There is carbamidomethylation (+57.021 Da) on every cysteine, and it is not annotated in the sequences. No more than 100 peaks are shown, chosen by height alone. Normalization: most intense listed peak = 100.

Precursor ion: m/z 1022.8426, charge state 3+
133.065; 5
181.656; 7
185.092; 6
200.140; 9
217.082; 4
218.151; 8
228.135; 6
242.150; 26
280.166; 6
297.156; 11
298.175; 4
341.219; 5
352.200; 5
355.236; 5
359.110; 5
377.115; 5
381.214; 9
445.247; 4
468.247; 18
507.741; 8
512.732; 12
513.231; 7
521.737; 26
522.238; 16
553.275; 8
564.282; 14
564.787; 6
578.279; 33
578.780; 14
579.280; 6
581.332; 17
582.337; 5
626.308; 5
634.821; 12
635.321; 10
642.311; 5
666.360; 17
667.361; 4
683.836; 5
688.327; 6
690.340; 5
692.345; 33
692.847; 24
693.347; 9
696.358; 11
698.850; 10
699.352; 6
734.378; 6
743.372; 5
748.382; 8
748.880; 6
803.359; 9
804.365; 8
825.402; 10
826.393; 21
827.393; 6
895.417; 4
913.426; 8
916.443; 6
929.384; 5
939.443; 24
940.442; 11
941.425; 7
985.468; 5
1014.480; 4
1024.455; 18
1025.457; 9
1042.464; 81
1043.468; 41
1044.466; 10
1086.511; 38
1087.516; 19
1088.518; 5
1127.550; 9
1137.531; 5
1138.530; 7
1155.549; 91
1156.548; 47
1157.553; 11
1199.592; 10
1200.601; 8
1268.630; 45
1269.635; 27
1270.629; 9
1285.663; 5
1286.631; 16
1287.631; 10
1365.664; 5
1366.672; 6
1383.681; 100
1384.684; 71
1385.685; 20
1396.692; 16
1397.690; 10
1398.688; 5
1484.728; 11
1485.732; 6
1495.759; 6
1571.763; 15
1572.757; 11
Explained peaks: 185.092 is int(PS), 200.140 is y2-18, 217.082 is int(SE), 218.151 is y2, 228.135 is int(NL), 242.150 is int(LQ), 280.166 is int(PSL-18), 298.175 is int(PSL), 341.219 is int(LQV), 352.200 is b3, 355.236 is int(ILQ), 377.115 is int(CSE), 381.214 is y3, 445.247 is int(PSLF), 468.247 is y4, 512.732 is b9-18^2, 513.231 is b9-18^2 iso1, 521.737 is b9^2, 522.238 is b9^2 iso1, 553.275 is b5, 578.279 is b10^2, 578.780 is b10^2 iso1, 579.280 is b10^2 iso2, 581.332 is y5, 582.337 is y5 iso1, 626.308 is b11-17^2, 634.821 is b11^2, 635.321 is b11^2 iso1, 666.360 is b6, 667.361 is b6 iso1, 683.836 is y12-17^2, 690.340 is b12-17^2, 692.345 is y12^2, 692.847 is y12^2 iso1, 693.347 is y12^2 iso2, 696.358 is y6, 698.850 is b12^2, 699.352 is b12^2 iso1, 748.382 is b13^2, 748.880 is b13^2 iso1, 825.402 is y7, 826.393 is b7, 827.393 is b7 iso1, 895.417 is b8-18, 913.426 is b8, 939.443 is y8, 940.442 is y8 iso1, 1024.455 is b9-18, 1025.457 is b9-18 iso1, 1042.464 is b9, 1043.468 is b9 iso1, 1044.466 is b9 iso2, 1086.511 is y9, 1087.516 is y9 iso1, 1088.518 is y9 iso2, 1127.550 is a10, 1137.531 is b10-18, 1138.530 is b10-17, 1155.549 is b10, 1156.548 is b10 iso1, 1157.553 is b10 iso2, 1199.592 is y10, 1200.601 is y10 iso1, 1268.630 is b11, 1269.635 is b11 iso1, 1270.629 is b11 iso2, 1286.631 is y11, 1287.631 is y11 iso1, 1365.664 is y12-18, 1366.672 is y12-18 iso1, 1383.681 is y12, 1384.684 is y12 iso1, 1385.685 is y12 iso2, 1396.692 is b12, 1397.690 is b12 iso1, 1398.688 is b12 iso2, 1484.728 is y13, 1485.732 is y13 iso1, 1495.759 is b13, 1571.763 is y14, 1572.757 is y14 iso1
Peptide candidates:
  ITHSNLCSEILQVSTPSLFNEDLSYAK 99%
Modified residues: only the fixed ones
Formula: C134H212N34O46S
Explained intensity: 91%
Source protein: Ribonucleoside-diphosphate reductase subunit alpha (nrdE, P9WH75)
Location: 393-419
Organism: Mycobacterium tuberculosis

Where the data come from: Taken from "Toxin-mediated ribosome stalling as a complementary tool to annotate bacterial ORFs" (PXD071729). This sample is of Mycobacterium tuberculosis H37Rv origin. Protease used: trypsin. What were the spectra measured on? Orbitrap Eclipse.